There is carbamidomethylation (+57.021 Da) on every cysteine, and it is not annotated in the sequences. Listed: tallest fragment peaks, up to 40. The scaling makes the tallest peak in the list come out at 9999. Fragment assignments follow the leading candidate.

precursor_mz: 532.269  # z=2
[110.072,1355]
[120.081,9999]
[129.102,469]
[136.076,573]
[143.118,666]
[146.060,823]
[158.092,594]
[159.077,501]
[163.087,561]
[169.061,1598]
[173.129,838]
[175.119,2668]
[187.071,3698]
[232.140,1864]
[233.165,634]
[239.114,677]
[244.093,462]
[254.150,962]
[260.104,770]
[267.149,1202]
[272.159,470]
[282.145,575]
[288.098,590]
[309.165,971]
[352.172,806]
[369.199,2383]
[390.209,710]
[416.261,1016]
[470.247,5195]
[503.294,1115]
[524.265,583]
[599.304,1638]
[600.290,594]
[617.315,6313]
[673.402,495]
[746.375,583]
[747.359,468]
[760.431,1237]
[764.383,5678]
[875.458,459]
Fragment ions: 175.119 = y(1), 232.140 = y(2), 369.199 = y(3), 470.247 = y(4), 617.315 = y(5), 309.165 = y(5)²⁺, 764.383 = y(6), 187.071 = b(2), 158.092 = y(1)-NH3, 352.172 = y(3)-NH3, 599.304 = y(5)-H2O, 600.290 = y(5)-NH3, 746.375 = y(6)-H2O, 747.359 = y(6)-NH3, 169.061 = b(2)-H2O, 282.145 = b(3)-H2O, 159.077 = a(2), 272.159 = a(3), 239.114 = internal-TH, 110.072 = immonium H, 120.081 = immonium F
Best match: EGLFFTHGR
Chance of being right: 99%
Modified residues: none | Elemental formula: C49H70N14O13 | Calculated mass: 1062.5247 Da | Explained intensity: 77% | Cleavages seen: 7 of 8 | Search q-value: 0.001 | From protein: Motile sperm domain-containing protein 2-like (LOC118281058, A0A2H1WZP6) | Location: 83-91 | Species: Spodoptera frugiperda | Order taken from the database: E1-G2

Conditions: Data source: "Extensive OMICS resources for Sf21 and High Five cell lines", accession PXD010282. The study's record names Spodoptera frugiperda and Trichoplusia ni. Sample conditions: strain: Sf21; material: cells; extract: tryptic peptides, high pH reversed-phase prefractionated; method: MaxQuant Andromeda peak list, HCD FTMS. Protease for the digest: trypsin. The software merged each recognised isotope cluster into one peak at charge 1.